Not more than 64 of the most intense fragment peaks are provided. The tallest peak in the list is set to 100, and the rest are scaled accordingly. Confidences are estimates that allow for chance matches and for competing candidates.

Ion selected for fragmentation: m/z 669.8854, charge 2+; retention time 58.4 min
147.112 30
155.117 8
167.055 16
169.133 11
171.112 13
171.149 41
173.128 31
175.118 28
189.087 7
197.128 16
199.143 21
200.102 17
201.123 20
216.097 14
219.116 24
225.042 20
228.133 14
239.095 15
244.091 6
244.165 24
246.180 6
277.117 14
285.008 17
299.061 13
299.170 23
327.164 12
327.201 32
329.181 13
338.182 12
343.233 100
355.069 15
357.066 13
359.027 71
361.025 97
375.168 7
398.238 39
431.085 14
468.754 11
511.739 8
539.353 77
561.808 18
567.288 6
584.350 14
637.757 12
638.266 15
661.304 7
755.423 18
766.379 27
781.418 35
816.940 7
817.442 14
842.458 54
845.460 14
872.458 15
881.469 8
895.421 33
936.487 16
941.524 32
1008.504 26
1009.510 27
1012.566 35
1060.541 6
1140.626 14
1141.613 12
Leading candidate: VVQAVSTDPVPVK (near certain)
Modified residues: none
Calculated monoisotopic mass: 1337.7555 Da
Bond coverage: 9 of 12
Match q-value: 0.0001
Species: Rattus norvegicus
Annotated peaks:
147.112 30 y1
155.117 8 unknown
167.055 16 unknown
169.133 11 unknown
171.112 13 unknown
171.149 41 a2
173.128 31 unknown
175.118 28 unknown
189.087 7 unknown
197.128 16 unknown
199.143 21 b2
200.102 17 unknown
201.123 20 unknown
216.097 14 unknown
219.116 24 unknown
225.042 20 unknown
228.133 14 unknown
239.095 15 unknown
244.091 6 unknown
244.165 24 unknown
246.180 6 y2
277.117 14 unknown
285.008 17 unknown
299.061 13 unknown
299.170 23 internal VQA
327.164 12 unknown
327.201 32 b3
329.181 13 unknown
338.182 12 unknown
343.233 100 y3
355.069 15 unknown
357.066 13 unknown
359.027 71 unknown
361.025 97 unknown
375.168 7 unknown
398.238 39 b4
431.085 14 unknown
468.754 11 unknown
511.739 8 unknown
539.353 77 y5
561.808 18 y11-H2O++
567.288 6 unknown
584.350 14 unknown
637.757 12 unknown
638.266 15 unknown
661.304 7 unknown
755.423 18 y7
766.379 27 unknown
781.418 35 unknown
816.940 7 unknown
817.442 14 unknown
842.458 54 y8
845.460 14 unknown
872.458 15 unknown
881.469 8 unknown
895.421 33 unknown
936.487 16 unknown
941.524 32 y9
1008.504 26 unknown
1009.510 27 unknown
1012.566 35 y10
1060.541 6 unknown
1140.626 14 y11
1141.613 12 unknown

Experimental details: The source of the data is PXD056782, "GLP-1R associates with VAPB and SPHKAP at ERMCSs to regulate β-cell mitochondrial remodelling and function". The origin of the sample is Rattus norvegicus. The study asks how the activated GLP-1 receptor in pancreatic beta cells links to mitochondrial remodelling. Anti-FLAG co-immunoprecipitates from rat INS-1 832/3 cells stably expressing SNAP/FLAG-tagged human GLP-1R were analysed by label-free LC-MS/MS to define receptor interactors under vehicle versus brief agonist stimulation. The peptides result from digestion with trypsin. Measured on Q Exactive (HCD).